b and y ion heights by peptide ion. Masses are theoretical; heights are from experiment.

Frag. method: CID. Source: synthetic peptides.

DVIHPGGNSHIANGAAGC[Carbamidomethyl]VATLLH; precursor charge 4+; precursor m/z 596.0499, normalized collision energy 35
mz = 269.161, relInt = 70, label = y2
mz = 277.668, relInt = 20, label = y5^2
mz = 327.203, relInt = 60, label = y6^2
mz = 328.187, relInt = 10, label = b3
mz = 382.245, relInt = 90, label = y3
mz = 407.218, relInt = 130, label = y7^2
mz = 435.729, relInt = 70, label = y8^2
mz = 438.218, relInt = 50, label = b13^3
mz = 457.225, relInt = 30, label = b14^3
mz = 465.246, relInt = 40, label = b4
mz = 471.247, relInt = 80, label = y9^2
mz = 480.904, relInt = 110, label = b15^3
mz = 483.293, relInt = 390, label = y4
mz = 502.261, relInt = 10, label = y15^3
mz = 504.583, relInt = 320, label = b16^3
mz = 523.590, relInt = 559, label = b17^3
mz = 531.272, relInt = 20, label = y16^3
mz = 535.277, relInt = 20, label = y11^2
mz = 554.330, relInt = 999, label = y5
mz = 562.298, relInt = 30, label = b5
mz = 564.283, relInt = 20, label = b11^2
mz = 569.286, relInt = 50, label = y17^3
mz = 576.934, relInt = 200, label = b18^3
mz = 609.957, relInt = 480, label = b19^3
mz = 619.320, relInt = 20, label = b6
mz = 627.817, relInt = 30, label = y13^2
mz = 633.636, relInt = 729, label = b20^3
mz = 639.651, relInt = 20, label = y20^3
mz = 653.398, relInt = 370, label = y6
mz = 656.823, relInt = 20, label = b13^2
mz = 667.318, relInt = 100, label = b21^3
mz = 676.341, relInt = 20, label = b7
mz = 684.359, relInt = 20, label = y14^2
mz = 685.334, relInt = 170, label = b14^2
mz = 705.013, relInt = 110, label = b22^3
mz = 720.853, relInt = 350, label = b15^2
mz = 723.032, relInt = 60, label = y22^3
mz = 742.708, relInt = 599, label = b23^3
mz = 756.371, relInt = 779, label = b16^2
mz = 784.882, relInt = 450, label = b17^2
mz = 796.404, relInt = 10, label = y16^2
mz = 813.429, relInt = 100, label = y7
mz = 864.897, relInt = 909, label = b18^2
mz = 870.450, relInt = 60, label = y8
mz = 914.431, relInt = 170, label = b19^2
mz = 941.487, relInt = 20, label = y9
mz = 949.950, relInt = 30, label = b20^2
mz = 1000.474, relInt = 20, label = b21^2
mz = 1057.016, relInt = 10, label = b22^2

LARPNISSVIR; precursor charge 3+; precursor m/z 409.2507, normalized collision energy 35
mz = 175.119, relInt = 52, label = y1
mz = 185.128, relInt = 34, label = b2
mz = 237.655, relInt = 52, label = y4^2
mz = 276.666, relInt = 34, label = b5^2
mz = 281.171, relInt = 190, label = y5^2
mz = 288.203, relInt = 155, label = y2
mz = 333.208, relInt = 500, label = b6^2
mz = 337.713, relInt = 17, label = y6^2
mz = 341.230, relInt = 17, label = b3
mz = 376.724, relInt = 999, label = b7^2
mz = 387.271, relInt = 190, label = y3
mz = 394.735, relInt = 17, label = y7^2
mz = 420.240, relInt = 69, label = b8^2
mz = 443.261, relInt = 34, label = y8^2
mz = 469.775, relInt = 52, label = b9^2
mz = 474.303, relInt = 775, label = y4
mz = 521.312, relInt = 241, label = y9^2
mz = 526.317, relInt = 34, label = b10^2
mz = 552.325, relInt = 190, label = b5
mz = 556.830, relInt = 810, label = y10^2
mz = 561.336, relInt = 482, label = y5
mz = 665.409, relInt = 241, label = b6
mz = 752.441, relInt = 17, label = b7

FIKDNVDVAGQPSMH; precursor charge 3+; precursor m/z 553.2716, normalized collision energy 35
mz = 187.578, relInt = 20, label = y3^2
mz = 236.105, relInt = 30, label = y4^2
mz = 252.644, relInt = 20, label = b4^2
mz = 261.160, relInt = 40, label = b2
mz = 300.134, relInt = 20, label = y5^2
mz = 309.666, relInt = 10, label = b5^2
mz = 328.645, relInt = 70, label = y6^2
mz = 359.200, relInt = 20, label = b6^2
mz = 364.163, relInt = 120, label = y7^2
mz = 374.149, relInt = 30, label = y3
mz = 389.255, relInt = 30, label = b3
mz = 413.697, relInt = 130, label = y8^2
mz = 416.714, relInt = 160, label = b7^2
mz = 466.248, relInt = 619, label = b8^2
mz = 471.202, relInt = 809, label = y4
mz = 501.766, relInt = 999, label = b9^2
mz = 504.282, relInt = 30, label = b4
mz = 520.745, relInt = 40, label = y10^2
mz = 530.277, relInt = 210, label = b10^2
mz = 594.306, relInt = 599, label = b11^2
mz = 599.261, relInt = 90, label = y5
mz = 618.325, relInt = 20, label = b5
mz = 635.280, relInt = 30, label = y12^2
mz = 642.833, relInt = 20, label = b12^2
mz = 656.282, relInt = 889, label = y6
mz = 686.349, relInt = 10, label = b13^2
mz = 699.328, relInt = 100, label = y13^2
mz = 717.393, relInt = 100, label = b6
mz = 727.319, relInt = 410, label = y7
mz = 751.869, relInt = 370, label = b14^2
mz = 755.870, relInt = 10, label = y14^2
mz = 826.388, relInt = 50, label = y8
mz = 832.420, relInt = 210, label = b7
mz = 931.488, relInt = 140, label = b8
mz = 941.415, relInt = 20, label = y9
mz = 1002.525, relInt = 40, label = b9
mz = 1059.547, relInt = 20, label = b10

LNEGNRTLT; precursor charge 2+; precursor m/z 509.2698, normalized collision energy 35
mz = 228.134, relInt = 169, label = b2
mz = 233.150, relInt = 51, label = y2
mz = 334.197, relInt = 17, label = y3
mz = 342.675, relInt = 17, label = b6^2
mz = 357.177, relInt = 152, label = b3
mz = 393.199, relInt = 119, label = b7^2
mz = 395.706, relInt = 51, label = y7^2
mz = 414.198, relInt = 102, label = b4
mz = 449.741, relInt = 999, label = b8^2
mz = 452.728, relInt = 169, label = y8^2
mz = 490.298, relInt = 135, label = y4
mz = 528.241, relInt = 51, label = b5
mz = 604.341, relInt = 51, label = y5
mz = 661.363, relInt = 339, label = y6
mz = 684.342, relInt = 119, label = b6
mz = 785.390, relInt = 186, label = b7
mz = 790.405, relInt = 406, label = y7
mz = 898.474, relInt = 254, label = b8
mz = 904.448, relInt = 34, label = y8

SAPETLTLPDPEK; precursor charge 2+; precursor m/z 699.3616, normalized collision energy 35
mz = 373.208, relInt = 80, label = y3
mz = 585.288, relInt = 200, label = y5
mz = 599.304, relInt = 40, label = b6
mz = 620.327, relInt = 999, label = y11^2
mz = 655.846, relInt = 20, label = y12^2
mz = 799.420, relInt = 110, label = y7
mz = 813.435, relInt = 50, label = b8
mz = 912.504, relInt = 30, label = y8
mz = 1013.551, relInt = 20, label = y9
mz = 1025.515, relInt = 20, label = b10
mz = 1239.647, relInt = 10, label = y11

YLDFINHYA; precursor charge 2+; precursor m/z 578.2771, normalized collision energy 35
mz = 253.118, relInt = 112, label = y2
mz = 277.155, relInt = 837, label = b2
mz = 390.177, relInt = 125, label = y3
mz = 392.182, relInt = 524, label = b3
mz = 440.203, relInt = 50, label = y7^2
mz = 452.222, relInt = 37, label = b7^2
mz = 496.745, relInt = 25, label = y8^2
mz = 504.220, relInt = 749, label = y4
mz = 533.753, relInt = 737, label = b8^2
mz = 539.250, relInt = 262, label = b4
mz = 617.304, relInt = 400, label = y5
mz = 652.334, relInt = 200, label = b5
mz = 764.373, relInt = 275, label = y6
mz = 766.377, relInt = 262, label = b6
mz = 879.400, relInt = 999, label = y7
mz = 903.436, relInt = 50, label = b7
mz = 992.484, relInt = 25, label = y8

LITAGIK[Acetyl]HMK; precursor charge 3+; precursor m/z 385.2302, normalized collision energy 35
mz = 227.175, relInt = 110, label = b2
mz = 378.215, relInt = 30, label = y6^2
mz = 413.734, relInt = 20, label = y7^2
mz = 464.258, relInt = 999, label = y8^2
mz = 520.800, relInt = 90, label = y9^2

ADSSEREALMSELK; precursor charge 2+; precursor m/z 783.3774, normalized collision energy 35
mz = 260.197, relInt = 60, label = y2
mz = 476.271, relInt = 80, label = y4
mz = 538.792, relInt = 50, label = y9^2
mz = 545.745, relInt = 20, label = b10^2
mz = 589.261, relInt = 20, label = b11^2
mz = 607.312, relInt = 60, label = y5
mz = 646.279, relInt = 30, label = b6
mz = 653.783, relInt = 20, label = b12^2
mz = 690.345, relInt = 999, label = y12^2
mz = 710.325, relInt = 20, label = b13^2
mz = 720.396, relInt = 60, label = y6
mz = 747.859, relInt = 30, label = y13^2
mz = 775.322, relInt = 110, label = b7
mz = 791.433, relInt = 10, label = y7
mz = 846.359, relInt = 40, label = b8
mz = 920.476, relInt = 20, label = y8
mz = 959.443, relInt = 110, label = b9
mz = 1076.577, relInt = 20, label = y9
mz = 1090.483, relInt = 120, label = b10
mz = 1177.515, relInt = 40, label = b11
mz = 1306.558, relInt = 220, label = b12
mz = 1419.642, relInt = 110, label = b13